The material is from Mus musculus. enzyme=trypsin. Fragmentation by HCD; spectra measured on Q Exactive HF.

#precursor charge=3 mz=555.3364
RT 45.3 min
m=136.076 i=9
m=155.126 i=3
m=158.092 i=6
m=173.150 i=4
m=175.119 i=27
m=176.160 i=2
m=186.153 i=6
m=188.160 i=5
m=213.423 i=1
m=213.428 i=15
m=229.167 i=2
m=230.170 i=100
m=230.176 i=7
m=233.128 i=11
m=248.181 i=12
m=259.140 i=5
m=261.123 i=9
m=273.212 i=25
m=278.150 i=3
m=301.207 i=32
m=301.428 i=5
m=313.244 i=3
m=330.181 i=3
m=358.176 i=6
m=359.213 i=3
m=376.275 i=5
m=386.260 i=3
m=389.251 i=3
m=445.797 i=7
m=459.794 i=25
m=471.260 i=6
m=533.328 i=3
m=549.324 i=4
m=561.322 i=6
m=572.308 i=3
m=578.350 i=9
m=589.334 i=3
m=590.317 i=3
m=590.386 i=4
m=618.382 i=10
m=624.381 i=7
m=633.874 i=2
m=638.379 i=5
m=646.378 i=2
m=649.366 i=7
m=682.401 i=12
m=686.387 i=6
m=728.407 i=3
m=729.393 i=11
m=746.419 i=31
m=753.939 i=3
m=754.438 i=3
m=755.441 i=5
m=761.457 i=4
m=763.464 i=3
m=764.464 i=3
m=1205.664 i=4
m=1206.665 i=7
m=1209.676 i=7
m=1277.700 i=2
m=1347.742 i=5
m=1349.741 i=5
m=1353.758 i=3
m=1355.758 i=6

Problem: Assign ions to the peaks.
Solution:
mz,ion
175.119,y1 +R
389.251,y3 +LT
649.366,y5 +PY
746.419,y6 +P
633.874,y8++ +YK[+229.1629]
682.401,y9++ +P
301.207,b1 +[+229.1629]-A
561.322,b3 +PY
459.794,b4++ +K[+229.1629]
638.379,b7++ +PPY
158.092,y1-NH3
259.140,y2-NH3
728.407,y6-H2O
729.393,y6-NH3
273.212,a1
533.328,a3
358.176,int. PPY
471.260,int. PPYL
572.308,int. PPYLT
618.382,int. PYK[+229.1629]
136.076,immonium Y
230.170,cleaved tag

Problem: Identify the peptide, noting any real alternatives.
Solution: [+229.1629]-APYK[+229.1629]PPYLTR
Certainty: 99%
Alternatives: none in contention

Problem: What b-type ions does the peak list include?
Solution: b1, b3, b4 and b7.

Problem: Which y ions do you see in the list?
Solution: y1, y3, y5, y6, y8 and y9.

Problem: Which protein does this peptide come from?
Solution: MKIAA1400 protein (Pcdh10, Q80TE2), residues 1085 to 1094.

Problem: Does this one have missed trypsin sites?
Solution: Zero.